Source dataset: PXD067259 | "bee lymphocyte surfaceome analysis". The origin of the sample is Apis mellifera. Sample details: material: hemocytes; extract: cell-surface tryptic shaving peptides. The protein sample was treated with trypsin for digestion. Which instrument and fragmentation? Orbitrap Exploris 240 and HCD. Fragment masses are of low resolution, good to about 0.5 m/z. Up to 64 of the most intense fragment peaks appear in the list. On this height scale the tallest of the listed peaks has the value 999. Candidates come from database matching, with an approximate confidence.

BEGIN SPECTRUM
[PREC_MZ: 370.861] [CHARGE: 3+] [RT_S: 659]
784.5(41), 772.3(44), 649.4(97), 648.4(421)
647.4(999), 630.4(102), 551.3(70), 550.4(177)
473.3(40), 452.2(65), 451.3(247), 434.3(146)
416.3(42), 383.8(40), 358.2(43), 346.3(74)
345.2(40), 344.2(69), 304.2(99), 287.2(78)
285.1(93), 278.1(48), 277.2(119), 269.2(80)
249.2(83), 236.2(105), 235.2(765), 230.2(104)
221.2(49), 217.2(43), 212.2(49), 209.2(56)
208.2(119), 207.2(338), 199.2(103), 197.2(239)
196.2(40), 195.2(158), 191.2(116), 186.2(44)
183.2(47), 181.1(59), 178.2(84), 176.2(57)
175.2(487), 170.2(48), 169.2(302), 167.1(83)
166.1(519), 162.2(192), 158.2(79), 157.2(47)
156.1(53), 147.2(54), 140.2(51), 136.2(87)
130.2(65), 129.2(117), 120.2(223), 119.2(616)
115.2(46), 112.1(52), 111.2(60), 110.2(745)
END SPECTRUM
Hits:
1. TQPHPVFER 99%
Elemental formula: C50H75N15O14
Matched intensity: 42%
Cleavages seen: 7 of 8
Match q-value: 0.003
Taxon: Apis mellifera
Precursor neutral mass: 1109.561 Da
Order taken from the database: T1-Q2
Marked peaks: immonium H = 110.2, immonium F = 120.2, y1-NH3 = 158.2, y1 = 175.2, b2-H2O = 212.2, b2 = 230.2, y2-NH3 = 287.2, y2 = 304.2, y3-NH3 = 434.3, y3 = 451.3, y3 isotope = 452.2, y4 = 550.4, y4 isotope = 551.3, y5-NH3 = 630.4, y5 = 647.4, y5 isotope = 648.4, y6 = 784.5